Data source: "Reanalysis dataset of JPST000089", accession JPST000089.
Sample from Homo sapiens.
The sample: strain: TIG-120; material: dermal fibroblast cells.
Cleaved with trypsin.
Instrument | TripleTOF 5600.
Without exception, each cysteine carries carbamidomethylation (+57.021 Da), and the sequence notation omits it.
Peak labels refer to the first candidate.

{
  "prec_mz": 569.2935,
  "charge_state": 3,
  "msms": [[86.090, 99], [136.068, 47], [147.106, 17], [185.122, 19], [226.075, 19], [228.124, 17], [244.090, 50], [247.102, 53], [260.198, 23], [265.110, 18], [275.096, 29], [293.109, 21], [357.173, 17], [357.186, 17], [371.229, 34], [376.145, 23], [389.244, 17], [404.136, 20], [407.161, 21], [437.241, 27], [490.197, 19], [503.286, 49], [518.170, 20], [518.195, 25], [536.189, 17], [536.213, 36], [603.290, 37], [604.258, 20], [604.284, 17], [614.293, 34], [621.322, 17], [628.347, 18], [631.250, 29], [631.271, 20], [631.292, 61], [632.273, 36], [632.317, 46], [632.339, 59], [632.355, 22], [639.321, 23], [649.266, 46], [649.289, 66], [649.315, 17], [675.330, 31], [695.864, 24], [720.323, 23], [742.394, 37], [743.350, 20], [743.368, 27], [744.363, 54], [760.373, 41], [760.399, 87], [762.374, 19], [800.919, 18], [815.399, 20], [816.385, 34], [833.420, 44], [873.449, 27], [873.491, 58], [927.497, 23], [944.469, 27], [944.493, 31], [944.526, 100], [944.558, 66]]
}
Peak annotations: y2 = 260.198, y3 = 389.244, y4 = 503.286, y5 = 632.317, y6 = 760.373, y7²⁺ = 437.241, y8 = 944.493, b2 = 293.109, b4 = 536.189, b5 = 649.289, b6 = 762.374, b7 = 833.420, y3-H2O = 371.229, y6-NH3 = 743.350, b4-H2O = 518.195, b5-H2O = 631.271, b6-H2O = 744.363, b7-H2O = 815.399, b7-NH3 = 816.385, internal YEN = 407.161
Plausible peptides:
- EYENIIALQENELK | very high
Modifications: none
Calculated monoisotopic mass: 1704.8570 Da
Precursor error: +1.0 ppm
Intensity explained: 30%
Bond coverage: 10 of 13
Protein: Nucleobindin-2 (NUCB2, P80303)
Position in protein: 349-362
Species: Homo sapiens
Measured neutral mass: 1704.859 Da
Order taken from the database: E1-Y2, E3-N4, L13-K14